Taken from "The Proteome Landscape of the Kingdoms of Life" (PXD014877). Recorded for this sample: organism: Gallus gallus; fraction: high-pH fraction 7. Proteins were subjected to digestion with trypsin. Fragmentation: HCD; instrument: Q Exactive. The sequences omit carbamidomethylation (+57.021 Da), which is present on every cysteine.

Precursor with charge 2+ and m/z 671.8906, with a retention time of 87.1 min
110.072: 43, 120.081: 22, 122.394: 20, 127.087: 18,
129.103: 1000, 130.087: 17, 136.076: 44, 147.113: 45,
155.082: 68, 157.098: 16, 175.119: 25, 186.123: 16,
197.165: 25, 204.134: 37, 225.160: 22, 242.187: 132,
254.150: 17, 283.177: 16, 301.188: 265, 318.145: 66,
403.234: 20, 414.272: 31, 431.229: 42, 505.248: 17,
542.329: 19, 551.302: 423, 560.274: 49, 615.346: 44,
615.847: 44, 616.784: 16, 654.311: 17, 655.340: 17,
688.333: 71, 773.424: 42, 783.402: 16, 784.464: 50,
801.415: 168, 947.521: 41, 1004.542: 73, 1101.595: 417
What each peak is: 127.087 (internal PG-28) | 129.103 (y1-18) | 130.087 (y1-17) | 136.076 (imm. Y) | 147.113 (y1) | 155.082 (internal PG) | 186.123 (y2-18) | 204.134 (y2) | 225.160 (b2-17) | 242.187 (b2) | 283.177 (y3-18) | 301.188 (y3) | 318.145 (internal PGY) | 414.272 (y4) | 431.229 (internal PGYL) | 542.329 (y5) | 551.302 (y10(2+)) | 560.274 (internal PGYLE) | 615.346 (y11(2+)) | 615.847 (y11(2+) iso1) | 688.333 (internal PGYLEQ) | 784.464 (y7) | 947.521 (y8) | 1004.542 (y9) | 1101.595 (y10)
Candidate: LKPGYLEQLPGK, probability 0.99
Modifications: none
Formula: C63H103N15O17
Monoisotopic mass: 1341.7656 Da
Precursor mass error: +0.8 ppm
Cleavages seen: 10 of 11
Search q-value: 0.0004
Protein: glutathione transferase (LOC107050492, A0A8V1AI83)
Protein's organism: Gallus gallus
Measured neutral mass: 1341.767 Da
Stretches of unproven order: L6-E7